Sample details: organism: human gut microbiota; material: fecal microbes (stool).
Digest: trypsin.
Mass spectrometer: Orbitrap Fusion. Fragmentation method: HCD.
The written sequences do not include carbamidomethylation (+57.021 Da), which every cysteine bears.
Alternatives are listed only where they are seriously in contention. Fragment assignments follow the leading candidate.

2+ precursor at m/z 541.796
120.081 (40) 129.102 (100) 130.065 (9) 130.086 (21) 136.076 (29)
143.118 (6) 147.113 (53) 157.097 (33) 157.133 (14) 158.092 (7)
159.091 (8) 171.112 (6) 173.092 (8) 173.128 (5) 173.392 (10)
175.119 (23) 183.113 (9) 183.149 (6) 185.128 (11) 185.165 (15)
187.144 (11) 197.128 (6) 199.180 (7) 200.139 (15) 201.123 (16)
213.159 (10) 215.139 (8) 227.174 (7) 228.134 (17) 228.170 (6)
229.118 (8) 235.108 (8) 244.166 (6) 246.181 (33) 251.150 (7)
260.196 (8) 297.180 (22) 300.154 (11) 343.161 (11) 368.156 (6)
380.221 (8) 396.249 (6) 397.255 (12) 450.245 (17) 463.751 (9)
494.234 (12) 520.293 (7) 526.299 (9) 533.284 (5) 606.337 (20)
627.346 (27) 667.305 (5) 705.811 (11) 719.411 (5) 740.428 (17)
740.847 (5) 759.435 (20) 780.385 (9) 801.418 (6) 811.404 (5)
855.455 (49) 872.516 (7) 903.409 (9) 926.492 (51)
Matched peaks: {"129.102": "a1", "130.086": "y1-NH3", "147.113": "y1", "157.097": "b1", "187.144": "int LT-CO", "197.128": "int LT-H2O", "200.139": "a2", "201.123": "int DL-CO", "215.139": "int LT", "228.134": "b2", "229.118": "int DL", "251.150": "int HL", "260.196": "y2", "300.154": "int ADL", "343.161": "b3", "368.156": "int TEH", "397.255": "y3", "463.751": "y8++", "526.299": "y4", "533.284": "parent-NH3++", "627.346": "y5", "740.428": "y6", "855.455": "y7", "926.492": "y8"}
Plausible peptides:
1. [Carbamyl]-IADLTEHLK (prob. 80%)
2. none of these (prob. 20%)